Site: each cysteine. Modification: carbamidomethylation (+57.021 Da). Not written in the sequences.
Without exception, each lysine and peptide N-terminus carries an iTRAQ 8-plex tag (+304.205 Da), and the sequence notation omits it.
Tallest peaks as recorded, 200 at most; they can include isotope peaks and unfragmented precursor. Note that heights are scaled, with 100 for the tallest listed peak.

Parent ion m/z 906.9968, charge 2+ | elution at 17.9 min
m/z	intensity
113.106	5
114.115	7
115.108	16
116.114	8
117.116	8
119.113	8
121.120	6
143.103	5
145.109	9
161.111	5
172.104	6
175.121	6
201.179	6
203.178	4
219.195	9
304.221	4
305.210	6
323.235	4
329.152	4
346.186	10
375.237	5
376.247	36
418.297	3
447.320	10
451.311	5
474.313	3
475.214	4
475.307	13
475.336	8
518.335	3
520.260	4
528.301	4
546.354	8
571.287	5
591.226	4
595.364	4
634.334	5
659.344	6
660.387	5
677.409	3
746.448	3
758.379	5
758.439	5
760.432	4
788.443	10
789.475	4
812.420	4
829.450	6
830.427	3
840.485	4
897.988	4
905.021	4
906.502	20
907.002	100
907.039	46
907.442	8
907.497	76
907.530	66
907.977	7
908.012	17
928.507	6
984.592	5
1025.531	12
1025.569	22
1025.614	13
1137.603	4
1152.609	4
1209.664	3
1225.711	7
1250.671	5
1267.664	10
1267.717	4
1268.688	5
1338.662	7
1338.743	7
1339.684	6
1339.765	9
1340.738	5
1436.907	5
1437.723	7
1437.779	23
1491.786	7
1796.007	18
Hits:
* AVANQPVAVAIEGGGR (prob. 0.99)
Mods: only the fixed ones; Elemental formula: C71[13C]7H133N24[15N]O24; Precursor mass error: -20.4 ppm; Matched intensity: 57%
Peak assignments:
| m/z | ion |
|---|---|
| 907.002 | parent^2 |
| 907.497 | parent^2 iso1 |
| 376.247 | b_1 |
| 1437.779 | y_15 |
| 1025.569 | y_11 |
| 908.012 | parent^2 iso2 |
| 115.108 | reporter |
| 475.307 | b_2 |
| 447.320 | a_2 |
| 788.443 | b_5 |
| 346.186 | y_4 |
| 1267.664 | y_13 |
| 1339.765 | y_14 iso1 |
| 119.113 | reporter |
| 546.354 | b_3 |
| 116.114 | reporter |
| 117.116 | reporter |
| 114.115 | reporter |
| 1338.743 | y_14 |
| 1225.711 | b_10 |
| 659.344 | y_7 |
| 175.121 | y_1 |
| 305.210 | intact tag |
| 928.507 | y_10 |
| 121.120 | reporter |
| 829.450 | y_9 |
| 113.106 | reporter |
| 1250.671 | y_13-17 |
| 1268.688 | y_13 iso1 |
| 571.287 | y_6-17 |
| 660.387 | b_4 |
| 758.439 | y_8 |
| 984.592 | b_7 |
| 634.334 | y_13^2 |
| 897.988 | parent-18^2 |
| 329.152 | y_4-17 |
| 475.214 | y_5 |
| 812.420 | y_9-17 |

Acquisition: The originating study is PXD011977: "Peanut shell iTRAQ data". Species of origin: Arachis hypogaea. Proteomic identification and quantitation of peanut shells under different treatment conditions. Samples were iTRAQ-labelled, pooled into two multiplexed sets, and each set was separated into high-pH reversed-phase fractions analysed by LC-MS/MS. Sample conditions: run type: fraction series; material: shell; extract: high-pH reversed-phase peptide fraction; itraq channels: mixed treatment conditions. Protease for the digest: trypsin. MS/MS acquired on TripleTOF 5600.